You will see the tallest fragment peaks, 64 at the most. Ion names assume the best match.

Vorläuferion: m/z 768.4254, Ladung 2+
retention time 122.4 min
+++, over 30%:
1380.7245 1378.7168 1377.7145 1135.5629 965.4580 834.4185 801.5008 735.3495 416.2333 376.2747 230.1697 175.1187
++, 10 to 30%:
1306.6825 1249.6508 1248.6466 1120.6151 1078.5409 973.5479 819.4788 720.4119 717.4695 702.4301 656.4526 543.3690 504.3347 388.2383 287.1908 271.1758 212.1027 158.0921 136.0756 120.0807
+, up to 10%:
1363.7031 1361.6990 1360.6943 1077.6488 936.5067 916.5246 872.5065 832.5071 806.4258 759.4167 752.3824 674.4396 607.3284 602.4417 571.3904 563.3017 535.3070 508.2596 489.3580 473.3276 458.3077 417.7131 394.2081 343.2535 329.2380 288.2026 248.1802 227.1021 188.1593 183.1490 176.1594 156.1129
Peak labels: y1 +R = 175.1187 | y2 +L = 288.2026 | y4 +GI = 458.3077 | y5 +L = 571.3904 | y6 +M = 702.4301 | y7 +V = 801.5008 | y8 +D = 916.5246 | y9 +G = 973.5479 | y10 +F = 1120.6151 | y11 +E = 1249.6508 | b1 +[TMT6plex]-G = 287.1908 | b2 +E = 416.2333 | b3 +F = 563.3017 | b5 +GD = 735.3495 | b6 +V = 834.4185 | b7 +M = 965.4580 | b8 +L = 1078.5409 | b9 +G = 1135.5629 | b10 +I = 1248.6466 | y1-NH3 = 158.0921 | y2-NH3 = 271.1758 | a2 = 388.2383 | a3 = 535.3070 | a6 = 806.4258 | precursor-H2O²⁺ = 759.4167 | Imm-F = 120.0807 | tag ion = 230.1697
Candidates, best first:
1. [TMT6plex]-GEFGDVMLGILR (99%)
Modified residues: a TMT 6/10/11-plex tag on the N-terminus; Elemental formula: C66[13C]4H115N16[15N]O19S; Mass error: -1.2 ppm; Stretches of unproven order: none

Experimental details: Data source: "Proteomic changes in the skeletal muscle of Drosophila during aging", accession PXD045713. Species sampled: Drosophila melanogaster. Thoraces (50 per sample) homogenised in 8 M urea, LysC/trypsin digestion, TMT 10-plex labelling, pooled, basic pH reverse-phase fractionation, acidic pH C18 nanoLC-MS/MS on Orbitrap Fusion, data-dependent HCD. The digestion used trypsin. MS instrument: Orbitrap Fusion | fragmentation: HCD.